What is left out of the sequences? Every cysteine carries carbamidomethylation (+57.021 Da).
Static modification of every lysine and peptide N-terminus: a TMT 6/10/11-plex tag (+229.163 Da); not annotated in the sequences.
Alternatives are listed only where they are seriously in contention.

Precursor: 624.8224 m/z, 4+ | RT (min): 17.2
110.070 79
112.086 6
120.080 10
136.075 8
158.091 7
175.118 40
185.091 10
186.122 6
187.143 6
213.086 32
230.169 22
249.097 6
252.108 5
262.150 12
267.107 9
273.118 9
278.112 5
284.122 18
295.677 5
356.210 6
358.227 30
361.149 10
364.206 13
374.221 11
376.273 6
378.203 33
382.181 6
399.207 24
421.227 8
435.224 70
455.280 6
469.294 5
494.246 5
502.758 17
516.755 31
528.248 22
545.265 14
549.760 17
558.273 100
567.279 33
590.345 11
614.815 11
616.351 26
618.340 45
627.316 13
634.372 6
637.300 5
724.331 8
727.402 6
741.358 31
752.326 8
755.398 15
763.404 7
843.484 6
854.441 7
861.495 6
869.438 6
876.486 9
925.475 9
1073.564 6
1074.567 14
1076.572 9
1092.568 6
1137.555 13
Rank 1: QPYHNYTLLPDALNVEHSR
Certainty: 99%
Mods: only the fixed ones; Mass error: -6.2 ppm; Explained intensity: 75%; Neutral mass: 2495.260 Da; Residues the ladder does not order: P10-D11
Assignments:
110.070 79 immonium H
112.086 6 immonium R-NH3
120.080 10 ?
136.075 8 immonium Y
158.091 7 y1-NH3
175.118 40 y1
185.091 10 int(PD-CO)
186.122 6 ?
187.143 6 ?
213.086 32 int(PD)
230.169 22 intact tag
249.097 6 int(EH-H2O)
252.108 5 int(HN)
262.150 12 y2
267.107 9 int(EH)
273.118 9 ?
278.112 5 int(NY)
284.122 18 int(PDA)
295.677 5 ?
356.210 6 ?
358.227 30 b1
361.149 10 ?
364.206 13 ?
374.221 11 ?
376.273 6 ?
378.203 33 b4^2
382.181 6 y3-NH3
399.207 24 y3
421.227 8 ?
435.224 70 b5^2
455.280 6 b2
469.294 5 ?
494.246 5 ?
502.758 17 ?
516.755 31 b6^2
528.248 22 y4
545.265 14 ?
549.760 17 ?
558.273 100 b7-H2O^2
567.279 33 b7^2
590.345 11 a3
614.815 11 b8-H2O^2
616.351 26 ?
618.340 45 b3
627.316 13 y5
634.372 6 ?
637.300 5 ?
724.331 8 y6-NH3
727.402 6 a4
741.358 31 y6
752.326 8 ?
755.398 15 b4
763.404 7 ?
843.484 6 ?
854.441 7 y7
861.495 6 ?
869.438 6 b5
876.486 9 ?
925.475 9 y8
1073.564 6 ?
1074.567 14 ?
1076.572 9 ?
1092.568 6 ?
1137.555 13 y10

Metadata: The peptides come from proteins digested with trypsin. Tandem mass spectra were obtained by HCD.